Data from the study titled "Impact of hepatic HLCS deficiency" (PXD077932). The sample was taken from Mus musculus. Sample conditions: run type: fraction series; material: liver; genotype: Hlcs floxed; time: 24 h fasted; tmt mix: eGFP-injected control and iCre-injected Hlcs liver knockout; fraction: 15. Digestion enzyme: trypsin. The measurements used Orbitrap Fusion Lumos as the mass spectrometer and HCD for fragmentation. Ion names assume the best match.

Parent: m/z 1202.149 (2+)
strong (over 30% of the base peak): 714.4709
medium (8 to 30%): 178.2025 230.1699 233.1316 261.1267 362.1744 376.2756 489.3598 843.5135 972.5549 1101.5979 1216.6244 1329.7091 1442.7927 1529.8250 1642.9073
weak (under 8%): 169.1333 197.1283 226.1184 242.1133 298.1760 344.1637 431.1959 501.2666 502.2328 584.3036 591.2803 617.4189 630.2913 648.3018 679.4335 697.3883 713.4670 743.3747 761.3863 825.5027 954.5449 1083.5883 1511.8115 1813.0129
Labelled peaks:
* 376.2756 = y1
* 489.3598 = y2
* 617.4189 = y3
* 714.4709 = y4
* 843.5135 = y5
* 972.5549 = y6
* 1101.5979 = y7
* 1216.6244 = y8
* 1329.7091 = y9
* 1442.7927 = y10
* 1529.8250 = y11
* 1642.9073 = y12
* 1813.0129 = y14
* 261.1267 = b2
* 362.1744 = b3
* 591.2803 = b6
* 648.3018 = b7
* 761.3863 = b8
* 825.5027 = y5-H2O
* 954.5449 = y6-H2O
* 1083.5883 = y7-H2O
* 1511.8115 = y11-H2O
* 197.1283 = b2-CH4SO
* 298.1760 = b3-CH4SO
* 344.1637 = b3-H2O
* 431.1959 = b4-H2O
* 502.2328 = b5-H2O
* 584.3036 = b7-CH4SO
* 630.2913 = b7-H2O
* 697.3883 = b8-CH4SO
* 743.3747 = b8-H2O
* 233.1316 = a2
* 226.1184 = int(PQ)
* 230.1699 = whole tag
Best candidate: M[Oxidation]ITSAAGIISLLDEEEPQLK[TMT6plex], 0.99
Modified residues: oxidation on M1 and a TMT 6/10/11-plex tag on K20
Formula: C102[13C]4H180N23[15N]O36S
Theoretical neutral mass: 2402.2817 Da
Intensity explained: 91%
Bond coverage: 16 of 19
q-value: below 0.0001
Measured neutral mass: 2402.283 Da